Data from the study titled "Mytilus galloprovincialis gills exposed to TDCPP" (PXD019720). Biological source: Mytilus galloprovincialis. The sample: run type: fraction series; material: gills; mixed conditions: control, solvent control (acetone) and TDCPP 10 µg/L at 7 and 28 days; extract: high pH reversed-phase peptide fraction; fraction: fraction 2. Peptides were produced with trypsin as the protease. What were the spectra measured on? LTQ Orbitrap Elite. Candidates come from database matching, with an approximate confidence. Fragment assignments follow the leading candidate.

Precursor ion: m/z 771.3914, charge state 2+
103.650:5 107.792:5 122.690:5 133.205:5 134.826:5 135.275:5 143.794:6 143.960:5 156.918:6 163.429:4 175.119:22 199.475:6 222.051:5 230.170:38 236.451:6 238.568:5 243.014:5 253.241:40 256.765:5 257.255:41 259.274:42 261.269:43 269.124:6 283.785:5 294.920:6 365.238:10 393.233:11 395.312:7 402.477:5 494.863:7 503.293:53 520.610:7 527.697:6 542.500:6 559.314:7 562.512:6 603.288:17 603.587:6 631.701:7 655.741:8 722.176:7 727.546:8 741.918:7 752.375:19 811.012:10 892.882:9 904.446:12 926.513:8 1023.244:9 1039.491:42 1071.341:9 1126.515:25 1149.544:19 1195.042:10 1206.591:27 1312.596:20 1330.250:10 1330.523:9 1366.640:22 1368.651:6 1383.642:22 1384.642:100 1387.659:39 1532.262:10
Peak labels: y1 = 175.119 | intact tag = 230.170 | a1 = 365.238 | b1 = 393.233 | y4 = 503.293 | b5 = 752.375 | y8 = 904.446 | b8 = 1039.491 | b9 = 1126.515 | y11 = 1149.544
Matches:
  [+229.1629]-YGSTNTADSLQR (confidence 99%)
Modified residues: a TMT 6/10/11-plex tag on the N-terminus
Formula: C61[13C]4H105N18[15N]O24
Calculated mass: 1540.7684 Da
Error: -0.1 ppm
Backbone bonds with an ion: 6 of 11
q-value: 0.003
Protein: Collagen, type VI, alpha (MGAL_10B022863, A0A8B6H779)
Residues: 2574-2585
Neutral mass: 1540.768 Da